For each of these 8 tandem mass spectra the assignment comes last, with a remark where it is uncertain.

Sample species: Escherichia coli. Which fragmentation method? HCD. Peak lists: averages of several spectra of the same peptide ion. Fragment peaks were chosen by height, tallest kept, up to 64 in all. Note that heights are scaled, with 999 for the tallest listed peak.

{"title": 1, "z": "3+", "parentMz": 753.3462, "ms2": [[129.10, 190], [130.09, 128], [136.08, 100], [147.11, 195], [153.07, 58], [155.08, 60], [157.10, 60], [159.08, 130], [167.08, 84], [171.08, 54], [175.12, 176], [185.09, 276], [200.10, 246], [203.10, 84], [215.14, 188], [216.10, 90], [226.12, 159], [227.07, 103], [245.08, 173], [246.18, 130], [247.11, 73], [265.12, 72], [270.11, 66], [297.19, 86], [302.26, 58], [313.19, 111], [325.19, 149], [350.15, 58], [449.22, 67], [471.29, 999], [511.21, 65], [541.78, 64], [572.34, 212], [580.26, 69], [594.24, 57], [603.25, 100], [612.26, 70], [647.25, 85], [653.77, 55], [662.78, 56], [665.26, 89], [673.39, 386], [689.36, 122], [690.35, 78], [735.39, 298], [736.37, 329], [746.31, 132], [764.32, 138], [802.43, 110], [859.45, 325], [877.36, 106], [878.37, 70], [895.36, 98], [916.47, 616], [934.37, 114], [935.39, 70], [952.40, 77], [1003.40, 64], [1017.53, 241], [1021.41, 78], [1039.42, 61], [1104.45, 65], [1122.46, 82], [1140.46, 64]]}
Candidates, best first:
1. EDAPDHVMGSTTTGGETTPGAVK (99%)
Explained intensity: 70%; Bonds covered: 15 of 22
Peak identities: 129.10 y1-H2O | 130.09 y1-NH3 | 147.11 y1 | 155.08 PG internal | 159.08 TG internal | 185.09 TT-H2O internal | 203.10 TT internal | 216.10 TGG internal | 226.12 PGA internal | 227.07 b2-H2O | 245.08 b2 | 246.18 y2 | 325.19 PGAV internal | 350.15 PDH internal | 449.22 PDHV internal | 471.29 y5 | 511.21 b10-H2O++ | 572.34 y6 | 580.26 PDHVM internal | 612.26 b12-H2O++ | 647.25 b6-H2O | 662.78 b13-H2O++ | 665.26 b6 | 673.39 y7 | 746.31 b7-H2O | 764.32 b7 | 802.43 y8 | 859.45 y9 | 877.36 b8-H2O | 878.37 b8-H2O isotope | 895.36 b8 | 916.47 y10 | 934.37 b9-H2O | 935.39 b9-H2O isotope | 1017.53 y11 | 1021.41 b10-H2O | 1039.42 b10 | 1122.46 b11-H2O | 1140.46 b11

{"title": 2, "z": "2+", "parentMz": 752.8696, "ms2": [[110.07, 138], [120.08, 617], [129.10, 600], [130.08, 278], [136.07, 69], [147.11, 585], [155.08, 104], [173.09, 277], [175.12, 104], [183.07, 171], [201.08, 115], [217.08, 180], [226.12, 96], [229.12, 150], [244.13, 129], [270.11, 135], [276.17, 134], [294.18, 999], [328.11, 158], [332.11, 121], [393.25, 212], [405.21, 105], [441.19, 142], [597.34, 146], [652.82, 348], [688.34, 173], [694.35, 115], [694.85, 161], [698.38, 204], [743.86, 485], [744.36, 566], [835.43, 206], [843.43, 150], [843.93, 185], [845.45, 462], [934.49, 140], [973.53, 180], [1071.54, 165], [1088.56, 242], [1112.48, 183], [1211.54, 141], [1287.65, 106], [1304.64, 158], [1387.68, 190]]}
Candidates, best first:
1. EASEDKFTGFVFK (99%)
Explained intensity: 79%; Bonds covered: 10 of 12; Species: Escherichia coli
Peak identities: 120.08 Imm-F | 129.10 y1-H2O | 130.08 y1-NH3 | 147.11 y1 | 173.09 a2 | 183.07 b2-H2O | 201.08 b2 | 217.08 SE internal | 244.13 DK internal | 270.11 b3-H2O | 276.17 y2-H2O | 294.18 y2 | 332.11 SED internal | 393.25 y3 | 405.21 TGFV internal | 597.34 y5 | 652.82 y11++ | 688.34 y12++ | 698.38 y6 | 743.86 p-H2O++ | 744.36 p-NH3++ | 845.45 y7 | 973.53 y8 | 1071.54 y9-NH3 | 1088.56 y9 | 1112.48 b10 | 1211.54 b11 | 1304.64 y11

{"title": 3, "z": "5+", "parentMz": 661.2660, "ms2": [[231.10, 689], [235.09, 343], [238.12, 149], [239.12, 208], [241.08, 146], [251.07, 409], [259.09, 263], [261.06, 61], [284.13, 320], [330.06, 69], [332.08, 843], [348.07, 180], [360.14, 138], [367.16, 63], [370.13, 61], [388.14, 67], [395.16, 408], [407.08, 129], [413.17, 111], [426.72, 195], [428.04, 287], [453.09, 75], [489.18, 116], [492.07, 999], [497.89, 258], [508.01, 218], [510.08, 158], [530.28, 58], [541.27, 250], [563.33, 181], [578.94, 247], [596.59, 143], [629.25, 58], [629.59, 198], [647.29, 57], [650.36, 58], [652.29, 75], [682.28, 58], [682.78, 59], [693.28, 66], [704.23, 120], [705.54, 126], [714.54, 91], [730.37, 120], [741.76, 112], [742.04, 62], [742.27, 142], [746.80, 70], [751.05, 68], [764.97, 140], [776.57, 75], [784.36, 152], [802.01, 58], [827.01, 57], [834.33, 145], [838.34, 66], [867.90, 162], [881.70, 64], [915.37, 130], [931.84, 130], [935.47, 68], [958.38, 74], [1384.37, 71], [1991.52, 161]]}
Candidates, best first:
1. EATEEELAHGHVHGAHDHHHDHDGC(+57.02)C(+57.02)GGHG (60%)
Peak identities: 284.13 b3-H2O | 413.17 b4-H2O | 704.23 y7 | 741.76 y13++ | 742.27 y13++ isotope | 764.97 y21+++ | 834.33 y23+++ | 931.84 y17++

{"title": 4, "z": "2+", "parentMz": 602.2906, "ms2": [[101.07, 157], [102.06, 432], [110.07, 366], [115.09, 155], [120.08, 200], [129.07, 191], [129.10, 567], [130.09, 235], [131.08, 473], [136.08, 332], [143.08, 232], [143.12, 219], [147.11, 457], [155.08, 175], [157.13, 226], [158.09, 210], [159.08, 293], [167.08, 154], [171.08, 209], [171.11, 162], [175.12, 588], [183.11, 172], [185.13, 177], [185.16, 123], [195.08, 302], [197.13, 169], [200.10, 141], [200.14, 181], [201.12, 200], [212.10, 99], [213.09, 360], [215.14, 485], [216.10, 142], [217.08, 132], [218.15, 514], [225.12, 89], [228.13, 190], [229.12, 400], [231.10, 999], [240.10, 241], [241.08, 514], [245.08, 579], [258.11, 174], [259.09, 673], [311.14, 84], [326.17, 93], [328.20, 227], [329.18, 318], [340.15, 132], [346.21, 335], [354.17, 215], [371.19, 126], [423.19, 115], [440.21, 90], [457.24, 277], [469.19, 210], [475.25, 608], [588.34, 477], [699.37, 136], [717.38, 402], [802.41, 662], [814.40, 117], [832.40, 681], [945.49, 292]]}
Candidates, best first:
1. EELDEIEQAK (99%)
Explained intensity: 59%; Bonds covered: 8 of 9; Species: Escherichia coli
Peak identities: 101.07 Imm-Q | 102.06 a1 | 129.10 y1-H2O | 130.09 y1-NH3 | 147.11 y1 | 200.10 QA internal | 200.14 y2-H2O | 201.12 y2-NH3 | 217.08 DE-CO internal | 218.15 y2 | 229.12 LD internal | 231.10 a2 | 240.10 EQ-H2O internal | 241.08 b2-H2O | 245.08 DE internal | 258.11 EQ internal | 259.09 b2 | 328.20 y3-H2O | 329.18 y3-NH3 | 346.21 y3 | 354.17 b3-H2O | 371.19 IEQ internal | 457.24 y4-H2O | 469.19 b4-H2O | 475.25 y4 | 588.34 y5 | 699.37 y6-H2O | 717.38 y6 | 814.40 y7-H2O | 832.40 y7 | 945.49 y8

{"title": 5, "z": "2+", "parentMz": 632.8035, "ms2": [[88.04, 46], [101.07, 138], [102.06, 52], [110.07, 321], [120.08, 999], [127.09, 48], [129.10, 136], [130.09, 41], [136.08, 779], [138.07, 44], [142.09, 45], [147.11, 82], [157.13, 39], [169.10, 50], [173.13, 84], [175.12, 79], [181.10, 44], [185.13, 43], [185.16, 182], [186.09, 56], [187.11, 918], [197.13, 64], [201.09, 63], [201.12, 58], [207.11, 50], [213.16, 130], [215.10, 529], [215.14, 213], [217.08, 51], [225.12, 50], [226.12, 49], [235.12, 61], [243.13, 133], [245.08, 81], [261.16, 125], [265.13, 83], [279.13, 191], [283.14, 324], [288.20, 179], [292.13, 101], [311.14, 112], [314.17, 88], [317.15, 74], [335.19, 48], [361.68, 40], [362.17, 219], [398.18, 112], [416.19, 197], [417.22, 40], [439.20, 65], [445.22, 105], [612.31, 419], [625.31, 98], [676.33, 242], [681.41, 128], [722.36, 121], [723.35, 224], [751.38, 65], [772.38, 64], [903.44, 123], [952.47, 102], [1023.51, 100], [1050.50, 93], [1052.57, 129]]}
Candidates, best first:
1. DVFYQPVHPY (99%)
Explained intensity: 62%; Bonds covered: 5 of 9; Species: Escherichia coli
Peak identities: 88.04 a1 | 101.07 Imm-Q | 110.07 Imm-H | 120.08 Imm-F | 136.08 Imm-Y | 187.11 a2 | 197.13 PV internal | 215.10 b2 | 226.12 QP internal | 235.12 HP internal | 279.13 y2 | 283.14 FY-CO internal | 292.13 YQ internal | 311.14 FY internal | 362.17 b3 | 398.18 y3-H2O | 416.19 y3 | 439.20 FYQ internal | 612.31 y5 | 723.35 y6-NH3 | 903.44 y7 | 1050.50 y8

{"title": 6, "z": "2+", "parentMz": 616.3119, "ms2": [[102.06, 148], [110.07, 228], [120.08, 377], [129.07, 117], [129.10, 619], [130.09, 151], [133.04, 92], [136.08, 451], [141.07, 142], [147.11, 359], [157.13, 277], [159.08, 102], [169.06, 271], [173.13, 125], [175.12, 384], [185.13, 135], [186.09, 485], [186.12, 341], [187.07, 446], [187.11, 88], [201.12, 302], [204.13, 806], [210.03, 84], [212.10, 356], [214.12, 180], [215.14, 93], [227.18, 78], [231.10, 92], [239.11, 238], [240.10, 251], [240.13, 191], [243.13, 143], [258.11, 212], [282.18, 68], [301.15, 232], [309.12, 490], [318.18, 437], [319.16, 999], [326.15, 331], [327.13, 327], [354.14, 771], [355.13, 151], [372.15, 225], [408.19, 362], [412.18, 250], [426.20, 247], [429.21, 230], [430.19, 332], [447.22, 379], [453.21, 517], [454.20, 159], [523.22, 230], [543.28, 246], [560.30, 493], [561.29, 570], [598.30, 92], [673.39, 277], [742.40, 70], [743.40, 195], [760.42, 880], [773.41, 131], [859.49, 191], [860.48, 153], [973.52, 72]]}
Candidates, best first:
1. EGAN(+0.98)VSIIENGK (99%)
Explained intensity: 43%; Bonds covered: 10 of 11; Species: Escherichia coli
Peak identities: 102.06 a1 | 129.10 y1-H2O | 130.09 y1-NH3 | 147.11 y1 | 159.08 a2 | 169.06 b2-H2O | 186.12 y2-H2O | 187.07 b2 | 187.11 y2-NH3 | 204.13 y2 | 240.10 b3-H2O | 258.11 b3 | 301.15 y3-NH3 | 318.18 y3 | 355.13 b4-H2O | 429.21 y4-H2O | 430.19 y4-NH3 | 447.22 y4 | 543.28 y5-NH3 | 560.30 y5 | 673.39 y6 | 743.40 y7-NH3 | 760.42 y7 | 859.49 y8 | 860.48 y8 isotope

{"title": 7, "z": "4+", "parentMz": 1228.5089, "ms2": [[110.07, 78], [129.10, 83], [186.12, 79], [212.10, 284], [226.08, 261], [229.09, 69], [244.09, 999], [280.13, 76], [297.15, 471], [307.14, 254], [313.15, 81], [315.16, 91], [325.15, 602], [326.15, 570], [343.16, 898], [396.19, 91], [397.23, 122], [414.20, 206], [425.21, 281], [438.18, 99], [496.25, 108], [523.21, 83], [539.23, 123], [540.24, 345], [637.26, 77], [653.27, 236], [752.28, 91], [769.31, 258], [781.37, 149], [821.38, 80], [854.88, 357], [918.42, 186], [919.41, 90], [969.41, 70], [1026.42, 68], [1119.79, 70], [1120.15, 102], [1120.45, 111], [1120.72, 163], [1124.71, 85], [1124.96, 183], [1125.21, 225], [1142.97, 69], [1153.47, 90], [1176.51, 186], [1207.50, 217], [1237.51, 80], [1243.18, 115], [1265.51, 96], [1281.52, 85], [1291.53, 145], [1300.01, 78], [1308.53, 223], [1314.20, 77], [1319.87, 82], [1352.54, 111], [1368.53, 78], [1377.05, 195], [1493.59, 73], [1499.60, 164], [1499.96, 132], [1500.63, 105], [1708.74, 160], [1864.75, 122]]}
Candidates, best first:
1. ENVAPNN(+0.98)VDNN(+0.98)GVN(+0.98)TGSGGTMLHSDGSSMNNDGMTKDEEHKNTMC(+57.02)K (20%)
2. ENVAPN(+0.98)NVDNN(+0.98)GVN(+0.98)TGSGGTMLHSDGSSMNNDGMTKDEEHKNTMC(+57.02)K (20%)
3. ENVAPNNVDN(+0.98)N(+0.98)GVN(+0.98)TGSGGTMLHSDGSSMNNDGMTKDEEHKNTMC(+57.02)K (15%)
4. ENVAPNN(+0.98)VDN(+0.98)N(+0.98)GVNTGSGGTMLHSDGSSMNNDGMTKDEEHKNTMC(+57.02)K (10%)
Peak identities for the leading candidate: 110.07 Imm-H | 129.10 y1-H2O | 212.10 PN internal | 226.08 b2-H2O | 229.09 NN internal | 244.09 b2 | 307.14 y2 | 315.16 a3 | 325.15 b3-H2O | 343.16 b3 | 396.19 b4-H2O | 414.20 b4 | 438.18 y3 | 539.23 y4 | 653.27 y5 | 781.37 y6 | 821.38 b8-H2O | 854.88 y14++ | 918.42 y7 | 969.41 y16++ | 1026.42 y17++ | 1142.97 y43++++ | 1176.51 y9 | 1207.50 y21++ | 1291.53 y10 | 1300.01 y23-NH3++ | 1308.53 y23++ | 1319.87 y37+++ | 1368.53 y24-NH3++ | 1377.05 y24++ | 1499.96 y42+++ | 1708.74 y14

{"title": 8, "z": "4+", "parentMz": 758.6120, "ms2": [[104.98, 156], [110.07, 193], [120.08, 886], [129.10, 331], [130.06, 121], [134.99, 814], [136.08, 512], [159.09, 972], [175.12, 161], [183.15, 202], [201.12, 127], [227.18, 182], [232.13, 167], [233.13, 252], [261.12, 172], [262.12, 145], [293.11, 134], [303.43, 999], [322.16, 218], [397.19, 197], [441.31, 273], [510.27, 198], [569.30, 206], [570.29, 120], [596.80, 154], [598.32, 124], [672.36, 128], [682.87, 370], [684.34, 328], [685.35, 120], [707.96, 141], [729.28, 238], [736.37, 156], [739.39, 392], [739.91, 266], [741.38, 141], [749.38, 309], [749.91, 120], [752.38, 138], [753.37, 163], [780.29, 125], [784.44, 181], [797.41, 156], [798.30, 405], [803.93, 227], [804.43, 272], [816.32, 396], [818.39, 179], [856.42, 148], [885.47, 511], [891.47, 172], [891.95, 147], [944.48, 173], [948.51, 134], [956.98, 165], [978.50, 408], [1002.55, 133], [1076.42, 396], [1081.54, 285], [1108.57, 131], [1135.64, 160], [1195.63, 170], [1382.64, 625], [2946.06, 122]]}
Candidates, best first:
1. EHADEFSPYWYELGLLHFLN(+0.98)GEHVK (99%)
Explained intensity: 53%; Bonds covered: 12 of 24
Peak identities: 110.07 Imm-H | 120.08 Imm-F | 129.10 y1-H2O | 136.08 Imm-Y | 159.09 Imm-W | 227.18 LL internal | 233.13 PY-CO internal | 261.12 PY internal | 293.11 YE internal | 569.30 y5 | 682.87 y12++ | 684.34 y6 | 685.35 y6 isotope | 729.28 b6 | 739.39 y13++ | 739.91 y13++ isotope | 797.41 y7 | 798.30 b7-H2O | 803.93 y14++ | 804.43 y14++ isotope | 816.32 b7 | 885.47 y15++ | 944.48 y8 | 978.50 y16++ | 1076.42 b9 | 1081.54 y9 | 1108.57 y18++